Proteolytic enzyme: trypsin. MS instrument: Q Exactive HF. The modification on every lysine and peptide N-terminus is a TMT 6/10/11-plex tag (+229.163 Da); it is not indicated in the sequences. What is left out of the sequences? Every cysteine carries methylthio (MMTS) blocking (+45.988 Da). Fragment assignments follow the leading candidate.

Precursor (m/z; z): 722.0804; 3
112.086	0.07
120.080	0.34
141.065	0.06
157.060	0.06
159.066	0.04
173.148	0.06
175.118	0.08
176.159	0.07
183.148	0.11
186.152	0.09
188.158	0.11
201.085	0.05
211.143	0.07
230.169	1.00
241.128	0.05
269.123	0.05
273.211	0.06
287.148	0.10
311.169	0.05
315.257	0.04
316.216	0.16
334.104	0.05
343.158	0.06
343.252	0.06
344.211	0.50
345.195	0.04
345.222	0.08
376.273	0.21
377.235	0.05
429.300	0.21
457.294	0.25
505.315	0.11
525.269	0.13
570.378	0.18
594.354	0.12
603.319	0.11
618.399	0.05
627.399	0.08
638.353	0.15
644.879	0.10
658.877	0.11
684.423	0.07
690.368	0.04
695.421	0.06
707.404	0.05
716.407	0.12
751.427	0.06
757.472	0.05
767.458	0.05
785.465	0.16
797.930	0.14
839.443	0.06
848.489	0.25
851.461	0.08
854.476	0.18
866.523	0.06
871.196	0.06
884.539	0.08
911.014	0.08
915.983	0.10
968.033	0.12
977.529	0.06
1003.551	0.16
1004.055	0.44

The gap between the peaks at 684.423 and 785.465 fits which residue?
It works out to 101.042, which fits threonine (T) (residue mass 101.048).

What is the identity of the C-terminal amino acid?
K = lysine.

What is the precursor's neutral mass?
2163.219 Da; that is (m/z − 1.00728) times 3.

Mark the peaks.
112.086 → R-17 immonium
120.080 → F immonium
183.148 → internal-PI-28
211.143 → internal-PI
230.169 → cleaved tag
311.169 → y3-17^2+
316.216 → a1
344.211 → b1
376.273 → y1
429.300 → a2
457.294 → b2
525.269 → y2
570.378 → b3
594.354 → b9^2+
627.399 → b4
638.353 → y3
658.877 → b10^2+
684.423 → b5
707.404 → b11^2+
716.407 → prec-17^3+
757.472 → a6
767.458 → b6-18
785.465 → b6
797.930 → y12^2+
848.489 → y5
854.476 → y13^2+
866.523 → b7-18
884.539 → b7
911.014 → y14^2+
977.529 → y6

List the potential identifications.
NILGGTVFREPIICK (0.99)

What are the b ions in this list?
b1, b2, b3, b4, b5, b6, b7, b9, b10 and b11.